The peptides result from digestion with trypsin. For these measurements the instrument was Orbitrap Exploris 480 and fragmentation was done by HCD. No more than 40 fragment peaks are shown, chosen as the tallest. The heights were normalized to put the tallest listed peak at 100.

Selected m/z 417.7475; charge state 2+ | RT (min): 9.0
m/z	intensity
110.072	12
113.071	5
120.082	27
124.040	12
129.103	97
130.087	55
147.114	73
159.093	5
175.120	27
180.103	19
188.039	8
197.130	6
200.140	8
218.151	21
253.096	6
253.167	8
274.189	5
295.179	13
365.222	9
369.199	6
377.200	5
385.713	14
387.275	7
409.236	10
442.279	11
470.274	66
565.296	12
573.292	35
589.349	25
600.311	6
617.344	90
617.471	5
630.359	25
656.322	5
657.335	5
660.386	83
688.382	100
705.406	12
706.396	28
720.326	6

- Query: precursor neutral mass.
  With 1.00728 as the proton mass, (m/z − 1.00728) × 2 = 833.480 Da.

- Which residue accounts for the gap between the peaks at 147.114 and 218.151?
  Measured gap 71.037 versus residue mass 71.037: a match to alanine (A).

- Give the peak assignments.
  120.082 -> imm(F), 129.103 -> y1-H2O, 130.087 -> y1-NH3, 147.114 -> y1, 200.140 -> y2-H2O, 218.151 -> y2, 253.167 -> b2-NH3, 365.222 -> y3, 409.236 -> p-NH3++, 442.279 -> a4, 470.274 -> b4, 565.296 -> y5, 589.349 -> a5, 617.344 -> b5, 660.386 -> a6, 688.382 -> b6

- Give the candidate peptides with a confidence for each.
  LRAEFAK, high

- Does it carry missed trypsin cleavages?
  Yes, 1; the enzyme did not cut after R2.

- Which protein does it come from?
  Acriflavine resistance protein B (C3Y92_04840, A0A4P6HJH1, Solidesulfovibrio carbinolicus), residues 635 to 641.